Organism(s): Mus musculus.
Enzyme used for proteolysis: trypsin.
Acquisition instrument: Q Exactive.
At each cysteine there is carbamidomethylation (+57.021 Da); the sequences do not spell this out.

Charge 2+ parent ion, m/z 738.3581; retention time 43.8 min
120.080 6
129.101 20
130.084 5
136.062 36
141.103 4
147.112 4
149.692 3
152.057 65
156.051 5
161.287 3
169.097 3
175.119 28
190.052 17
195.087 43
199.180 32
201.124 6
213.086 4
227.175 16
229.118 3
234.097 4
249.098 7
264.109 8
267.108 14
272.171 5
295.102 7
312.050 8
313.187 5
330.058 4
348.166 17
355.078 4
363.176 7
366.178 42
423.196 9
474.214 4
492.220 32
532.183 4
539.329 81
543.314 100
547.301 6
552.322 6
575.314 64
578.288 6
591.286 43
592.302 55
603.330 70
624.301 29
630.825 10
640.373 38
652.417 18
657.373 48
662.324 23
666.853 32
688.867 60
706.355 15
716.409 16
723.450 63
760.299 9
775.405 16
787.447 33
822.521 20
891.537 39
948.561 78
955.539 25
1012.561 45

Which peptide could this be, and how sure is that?
VEHGS[Phospho]VALPAIM[Oxidation]R (99%)

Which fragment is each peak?
y1 (175.12), a2 (201.12), b2 (229.12), b3-H2O (348.17), b3 (366.18), b4 (423.20), b5-H3PO4 (492.22), y5-CH4SO (539.33), y11-H3PO4 2+ (575.31), b6-H3PO4 (591.29), y11-CH4SO 2+ (592.30), y5 (603.33), y11 2+ (624.30), y6-CH4SO (652.42), b7-H3PO4 (662.32), p-CH4SO 2+ (706.36), y6 (716.41), y7-CH4SO (723.45), b7 (760.30), b8-H3PO4 (775.41), y7 (787.45), y8-CH4SO (822.52), y9-H3PO4 (955.54), y10-H3PO4 (1012.56)

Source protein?
Talin-1 (Tln1, P26039), residues 442 to 454.

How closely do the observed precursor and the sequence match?
By calculation the m/z is 738.3575, which means an error of +0.9 ppm.

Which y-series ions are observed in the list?
y1, y5, y6, y7 and y11.